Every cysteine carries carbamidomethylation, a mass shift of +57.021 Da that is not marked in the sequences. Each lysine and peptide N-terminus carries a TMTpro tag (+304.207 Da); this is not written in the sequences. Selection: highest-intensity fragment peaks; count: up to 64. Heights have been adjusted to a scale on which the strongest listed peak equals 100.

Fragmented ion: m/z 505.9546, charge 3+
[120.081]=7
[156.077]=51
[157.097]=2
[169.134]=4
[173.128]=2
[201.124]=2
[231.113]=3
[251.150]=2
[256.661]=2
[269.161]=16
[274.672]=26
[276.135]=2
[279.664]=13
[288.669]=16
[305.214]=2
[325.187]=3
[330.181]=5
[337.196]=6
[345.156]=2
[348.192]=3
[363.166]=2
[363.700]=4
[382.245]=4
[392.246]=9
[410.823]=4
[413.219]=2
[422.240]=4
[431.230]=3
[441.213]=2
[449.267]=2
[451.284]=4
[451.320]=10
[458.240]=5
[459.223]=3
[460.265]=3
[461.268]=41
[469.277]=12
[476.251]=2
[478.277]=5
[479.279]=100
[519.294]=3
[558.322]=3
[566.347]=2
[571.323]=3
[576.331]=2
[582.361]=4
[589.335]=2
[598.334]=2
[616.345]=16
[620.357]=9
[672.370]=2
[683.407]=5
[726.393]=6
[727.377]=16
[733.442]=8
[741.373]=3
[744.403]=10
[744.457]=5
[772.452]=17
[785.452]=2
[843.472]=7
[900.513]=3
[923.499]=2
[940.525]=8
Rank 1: SSPPVQFSLLH
Chance of being right: 0.99
Calculated monoisotopic mass: 1514.8418 Da; Precursor mass error: +0.1 ppm; Intensity explained: 72%; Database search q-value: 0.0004; Source protein: AP-2 complex subunit alpha-1 (Ap2a1, P17426); Protein positions: 517-527; Observed mass: 1514.842 Da; Termini: one end was not made by the enzyme; Order not shown by the fragments: none
Peak annotations: 120.081: immonium F | 156.077: y(1) | 173.128: int. SL-CO | 201.124: int. SL | 251.150: y(2)-H2O | 269.161: y(2) | 276.135: int. QF | 305.214: cleaved tag | 325.187: int. PVQ | 330.181: int. FSL-H2O | 345.156: int. QFS-H2O | 348.192: int. FSL | 363.166: int. QFS | 363.700: y(6)-H2O^2+ | 382.245: y(3) | 392.246: b(1) | 422.240: y(7)^2+ | 451.284: a(2) | 461.268: b(2)-H2O | 469.277: y(4) | 476.251: int. QFSL | 479.279: b(2) | 519.294: y(9)^2+ | 558.322: b(3)-H2O | 576.331: b(3) | 598.334: y(5)-H2O | 616.345: y(5) | 672.370: int. PVQFSL | 726.393: y(6)-H2O | 727.377: y(6)-NH3 | 744.403: y(6) | 744.457: a(5) | 772.452: b(5) | 843.472: y(7) | 900.513: b(6) | 923.499: y(8)-NH3 | 940.525: y(8)

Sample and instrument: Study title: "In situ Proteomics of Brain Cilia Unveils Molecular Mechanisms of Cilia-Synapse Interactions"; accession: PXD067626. Species of origin: Mus musculus. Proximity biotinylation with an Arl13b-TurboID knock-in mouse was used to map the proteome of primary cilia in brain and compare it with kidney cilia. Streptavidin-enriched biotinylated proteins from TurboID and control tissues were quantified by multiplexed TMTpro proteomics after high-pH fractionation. The sample: extract: streptavidin-enriched biotinylated proteins; fraction: fraction 8. Cleaved with trypsin. Spectra were acquired by HCD fragmentation.